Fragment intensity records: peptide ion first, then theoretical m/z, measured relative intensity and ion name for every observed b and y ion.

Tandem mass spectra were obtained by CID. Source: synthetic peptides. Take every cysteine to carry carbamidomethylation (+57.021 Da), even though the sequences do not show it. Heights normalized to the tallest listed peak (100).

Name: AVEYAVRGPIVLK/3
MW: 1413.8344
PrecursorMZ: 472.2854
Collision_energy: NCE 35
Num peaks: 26
147.113 1 y1
171.113 11 b2
180.136 1 y3++
260.197 2 y2
300.155 2 b3
359.265 1 y3
391.766 1 y7++
395.216 3 b7++
423.727 1 b8++
441.300 4 y8++
463.219 4 b4
472.253 1 b9++
472.349 1 y4
476.819 1 y9++
534.256 1 b5
558.350 16 y10++
569.402 1 y5
578.330 3 b11++
622.872 100 y11++
626.424 2 y6
634.872 1 b12++
672.406 3 y12++
789.425 1 b7
846.447 1 b8
943.500 1 b9
1056.584 1 b10

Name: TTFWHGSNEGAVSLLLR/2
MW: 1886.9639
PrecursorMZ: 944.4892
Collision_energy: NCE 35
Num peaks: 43
288.203 2 y2
350.171 2 b3
401.287 5 y3
414.769 1 y8++
466.206 1 b8++
479.290 1 y9++
514.371 5 y4
536.250 4 b4
536.311 4 y10++
559.239 1 b10++
601.403 21 y5
608.338 1 y12++
644.291 1 b12++
673.309 19 b5
676.868 58 y13++
687.807 4 b13++
700.472 10 y6
730.331 9 b6
744.349 1 b14++
769.907 29 y14++
771.509 9 y7
800.891 2 b15++
817.363 8 b7
828.530 24 y8
843.442 11 y15++
857.433 2 b16++
893.965 7 y16++
931.406 5 b8
957.573 13 y9
1060.448 10 b9
1071.616 13 y10
1117.470 3 b10
1158.648 22 y11
1188.507 5 b11
1215.669 100 y12
1287.575 12 b12
1352.728 39 y13
1374.607 2 b13
1487.691 3 b14
1538.807 3 y14
1600.775 2 b15
1685.876 1 y15
1713.859 5 b16

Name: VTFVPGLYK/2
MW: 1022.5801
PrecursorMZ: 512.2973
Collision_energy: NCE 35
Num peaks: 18
147.113 1 y1
201.123 26 b2
289.171 1 y5++
310.176 1 y2
348.192 6 b3
412.239 10 y7++
423.260 1 y3
447.260 17 b4
462.763 8 y8++
480.282 1 y4
544.313 1 b5
577.334 46 y5
601.334 1 b6
676.403 19 y6
714.419 1 b7
823.471 100 y7
877.482 1 b8
924.519 6 y8

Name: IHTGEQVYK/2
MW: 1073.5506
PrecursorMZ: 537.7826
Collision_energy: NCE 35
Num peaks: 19
205.113 1 b4++
251.150 42 b2
269.155 1 y4++
310.176 4 y2
352.198 8 b3
383.198 1 b7++
409.219 1 b4
409.245 1 y3
412.711 1 y7++
464.730 1 b8++
481.241 47 y8++
538.262 1 b5
666.321 2 b6
666.346 2 y5
723.367 21 y6
765.389 5 b7
824.415 100 y7
928.452 5 b8
961.474 1 y8

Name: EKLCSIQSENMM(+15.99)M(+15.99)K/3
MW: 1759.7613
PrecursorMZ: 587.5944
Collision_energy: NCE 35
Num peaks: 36
186.118 2 b3++
221.095 1 y3++
258.145 14 b2
266.133 1 b4++
286.616 5 y4++
294.148 11 y2
343.637 47 y5++
366.191 13 b6++
371.229 12 b3
408.158 12 y6++
430.221 34 b7++
441.184 46 y3
451.674 59 y7++
515.704 97 y8++
531.260 33 b4
538.258 48 b9++
572.224 81 y4
572.246 81 y9++
595.280 4 b10++
615.762 28 y10++
618.292 17 b5
660.800 13 b11++
686.267 98 y5
731.376 43 b6
734.317 18 b12++
752.319 39 y12++
807.835 17 b13++
815.310 38 y6
816.367 37 y13++
859.434 27 b7
902.342 100 y7
946.466 10 b8
1030.400 24 y8
1075.509 9 b9
1189.552 1 b10
1230.516 1 y10

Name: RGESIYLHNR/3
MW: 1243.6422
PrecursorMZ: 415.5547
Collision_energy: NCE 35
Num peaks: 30
145.085 1 y2++
172.090 1 b3++
175.119 8 y1
213.614 29 y3++
214.130 29 b2
215.606 1 b4++
270.156 21 y4++
272.148 8 b5++
289.162 26 y2
343.172 8 b3
351.688 39 y5++
353.680 4 b6++
408.230 3 y6++
410.222 17 b7++
426.221 100 y3
430.204 24 b4
451.746 2 y7++
478.751 8 b8++
516.267 4 y8++
535.773 5 b9++
539.305 59 y4
543.289 94 b5
702.368 23 y5
706.352 57 b6
815.452 1 y6
819.436 18 b7
902.484 1 y7
956.495 1 b8
1031.527 1 y8
1088.548 1 y9

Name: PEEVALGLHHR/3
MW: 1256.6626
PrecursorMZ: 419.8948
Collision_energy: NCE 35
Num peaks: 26
175.119 22 y1
225.122 20 y3++
227.103 27 b2
281.664 7 y4++
310.175 17 y5++
312.178 34 y2
356.145 12 b3
366.717 14 y6++
402.235 40 y7++
449.237 43 y3
451.770 26 y8++
455.214 7 b4
473.753 10 b9++
516.291 92 y9++
526.251 14 b5
542.283 12 b10++
562.321 8 y4
580.812 100 y10++
619.342 31 y5
639.335 3 b6
696.356 13 b7
732.426 6 y6
803.464 7 y7
809.440 5 b8
902.532 1 y8
946.499 4 b9

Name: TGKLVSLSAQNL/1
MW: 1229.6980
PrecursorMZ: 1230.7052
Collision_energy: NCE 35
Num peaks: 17
374.203 1 y3
400.255 2 b4
445.241 1 y4
499.324 17 b5
532.273 3 y5
586.356 14 b6
645.357 7 y6
699.440 58 b7
732.389 20 y7
786.472 29 b8
831.457 7 y8
857.509 42 b9
944.541 9 y9
985.568 100 b10
1072.636 14 y10
1099.611 99 b11
1129.658 1 y11

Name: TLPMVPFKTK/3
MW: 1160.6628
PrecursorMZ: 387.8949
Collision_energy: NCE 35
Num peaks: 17
147.113 1 y1
215.139 13 b2
262.166 1 y4++
310.692 1 y5++
312.192 1 b3
360.226 1 y6++
425.746 1 y7++
443.232 1 b4
457.762 1 b8++
474.273 100 y8++
508.286 1 b9++
523.324 1 y4
530.815 1 y9++
542.301 1 b5
620.377 1 y5
719.445 1 y6
850.486 1 y7

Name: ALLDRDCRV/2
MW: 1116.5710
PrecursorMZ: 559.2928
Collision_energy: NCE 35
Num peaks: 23
185.128 1 b2
274.187 1 y2
275.126 1 y4++
285.174 1 b5++
298.213 1 b3
342.687 1 b6++
353.177 22 y5++
410.690 1 y6++
413.239 1 b4
422.703 1 b7++
434.218 79 y3
467.232 1 y7++
500.753 7 b8++
523.774 1 y8++
549.245 2 y4
569.341 1 b5
684.367 100 b6
705.346 1 y5
820.373 1 y6
844.398 1 b7
933.457 1 y7
1000.499 1 b8
1046.541 1 y8